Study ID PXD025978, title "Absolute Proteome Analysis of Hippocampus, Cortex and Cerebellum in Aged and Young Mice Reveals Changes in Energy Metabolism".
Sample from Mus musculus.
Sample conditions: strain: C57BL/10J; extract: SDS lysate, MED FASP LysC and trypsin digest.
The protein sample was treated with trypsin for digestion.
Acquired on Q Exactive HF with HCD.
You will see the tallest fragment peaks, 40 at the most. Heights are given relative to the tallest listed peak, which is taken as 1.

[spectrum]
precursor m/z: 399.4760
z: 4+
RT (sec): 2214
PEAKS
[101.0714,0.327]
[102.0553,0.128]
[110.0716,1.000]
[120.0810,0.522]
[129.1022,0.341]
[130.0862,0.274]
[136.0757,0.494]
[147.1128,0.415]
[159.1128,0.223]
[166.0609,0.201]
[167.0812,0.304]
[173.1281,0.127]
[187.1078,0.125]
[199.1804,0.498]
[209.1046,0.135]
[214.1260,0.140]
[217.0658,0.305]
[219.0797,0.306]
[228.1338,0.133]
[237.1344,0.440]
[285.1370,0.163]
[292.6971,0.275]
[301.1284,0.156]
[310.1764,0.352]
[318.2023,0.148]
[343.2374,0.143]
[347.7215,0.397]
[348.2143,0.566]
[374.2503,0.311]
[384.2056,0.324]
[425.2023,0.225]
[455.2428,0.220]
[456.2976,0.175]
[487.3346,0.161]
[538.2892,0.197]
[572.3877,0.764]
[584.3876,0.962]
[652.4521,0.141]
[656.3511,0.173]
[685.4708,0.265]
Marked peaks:
y1	147.11
y3	374.25
y4	487.33
y5	584.39
y5^2	292.70
b2	237.13
b3	384.21
b4	455.24
y1-18	129.10
y1-17	130.09
y6-17^2	348.21
int SV-28	159.11
int SV	187.11
int VQ	228.13
int HF	285.14
Imm-Q	101.07
Imm-H	110.07
Imm-F	120.08
Putative peptide: VHFANQSVQPLARK
Match probability: 99%
Monoisotopic mass: 1593.8740 Da
Precursor mass error: +0.6 ppm
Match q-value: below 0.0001
From protein: Cilia- and flagella-associated protein 36 (Cfap36, Q8C6E0)
Residues: 217-230
Protein's organism: Mus musculus
Precursor neutral mass: 1593.875 Da
Order not shown by the fragments: V1-H2, N5-Q9, A12-R13